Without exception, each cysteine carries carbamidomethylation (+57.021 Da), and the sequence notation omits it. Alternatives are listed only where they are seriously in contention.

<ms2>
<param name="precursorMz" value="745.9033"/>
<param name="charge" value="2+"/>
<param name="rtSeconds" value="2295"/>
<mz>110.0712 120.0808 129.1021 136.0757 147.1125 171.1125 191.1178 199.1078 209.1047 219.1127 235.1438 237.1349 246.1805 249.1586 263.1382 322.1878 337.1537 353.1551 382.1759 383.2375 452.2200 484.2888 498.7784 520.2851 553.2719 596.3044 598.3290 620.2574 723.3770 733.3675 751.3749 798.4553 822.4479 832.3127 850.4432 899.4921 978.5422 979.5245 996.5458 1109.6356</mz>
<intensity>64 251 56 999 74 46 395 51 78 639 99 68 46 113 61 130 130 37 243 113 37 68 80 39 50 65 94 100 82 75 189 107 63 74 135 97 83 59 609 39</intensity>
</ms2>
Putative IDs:
1) AFYLPTSLNTHVK: near certain
Theoretical neutral mass: 1489.7929 Da
Matched intensity: 74%
Cleavages seen: 10 of 12
Neutral mass: 1489.792 Da
Order not shown by the fragments: A1-F2, S7-L8
Interpreted peaks:
110.0712: imm. H
120.0808: imm. F
129.1021: y1-H2O
136.0757: imm. Y
147.1125: y1
171.1125: int. PT-CO
191.1178: a2
199.1078: int. PT
219.1127: b2
237.1349: int. HV
246.1805: y2
353.1551: int. NTH
382.1759: b3
383.2375: y3
484.2888: y4
498.7784: y9 2+
598.3290: y5
798.4553: y7
899.4921: y8
978.5422: y9-H2O
979.5245: y9-NH3
996.5458: y9
1109.6356: y10

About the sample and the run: Sample conditions: run type: standard. Fragmented by HCD. Material: synthetic peptides.